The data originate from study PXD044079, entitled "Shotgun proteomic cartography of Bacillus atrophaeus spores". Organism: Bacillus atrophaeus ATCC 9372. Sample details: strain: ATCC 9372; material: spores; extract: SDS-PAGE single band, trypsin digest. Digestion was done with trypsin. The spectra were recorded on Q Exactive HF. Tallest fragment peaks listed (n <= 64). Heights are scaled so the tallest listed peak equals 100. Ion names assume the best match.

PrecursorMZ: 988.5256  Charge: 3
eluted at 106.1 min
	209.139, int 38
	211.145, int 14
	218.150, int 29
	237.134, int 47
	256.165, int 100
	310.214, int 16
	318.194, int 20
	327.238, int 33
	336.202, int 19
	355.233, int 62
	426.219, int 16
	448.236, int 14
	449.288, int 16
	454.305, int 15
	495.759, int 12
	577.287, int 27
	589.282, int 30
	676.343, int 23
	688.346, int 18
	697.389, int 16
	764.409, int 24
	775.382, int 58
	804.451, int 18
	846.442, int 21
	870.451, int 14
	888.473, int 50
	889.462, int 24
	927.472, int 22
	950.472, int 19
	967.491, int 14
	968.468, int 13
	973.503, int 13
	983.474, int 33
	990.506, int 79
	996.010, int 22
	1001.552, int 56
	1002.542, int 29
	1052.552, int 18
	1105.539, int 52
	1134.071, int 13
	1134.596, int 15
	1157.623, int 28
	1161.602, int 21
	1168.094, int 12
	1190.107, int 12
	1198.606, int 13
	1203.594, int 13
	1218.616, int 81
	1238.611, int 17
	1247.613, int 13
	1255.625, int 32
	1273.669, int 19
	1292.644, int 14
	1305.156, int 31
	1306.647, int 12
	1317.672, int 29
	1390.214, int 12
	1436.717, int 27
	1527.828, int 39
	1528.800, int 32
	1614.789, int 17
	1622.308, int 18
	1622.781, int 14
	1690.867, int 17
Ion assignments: y2 218.150 | b3 256.165 | a4 327.238 | b4 355.233 | y4 448.236 | b5 454.305 | y9++ 495.759 | y5 577.287 | y6 676.343 | b7 697.389 | y14++ 764.409 | y7 804.451 | y17++ 967.491 | y9 990.506 | y18++ 996.010 | y19++ 1052.552 | y10 1105.539 | y20++ 1134.071 | y21-NH3++ 1190.107 | y21++ 1198.606 | y11 1218.616 | y22++ 1255.625 | b12 1273.669 | y23++ 1305.156 | y12 1317.672 | y25++ 1390.214 | b13 1436.717 | y14 1527.828 | y15 1690.867
Peptide candidates:
1. ALAVVNEYLGKDYPLVIN[+0.9840]GEKVETEAK	99%
Mods: deamidation on N18
Molecular formula: C134H215N31O44
Error: +0.4 ppm
Cleavages seen: 20 of 26
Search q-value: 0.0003
Protein: 1-pyrroline-5-carboxylate dehydrogenase (rocA, A0ABM5M4L2)
Organism: Bacillus atrophaeus
Residues the ladder does not order: A1-L2, K11-D12, P14-L15, G19-E20, T24-E25, A26-K27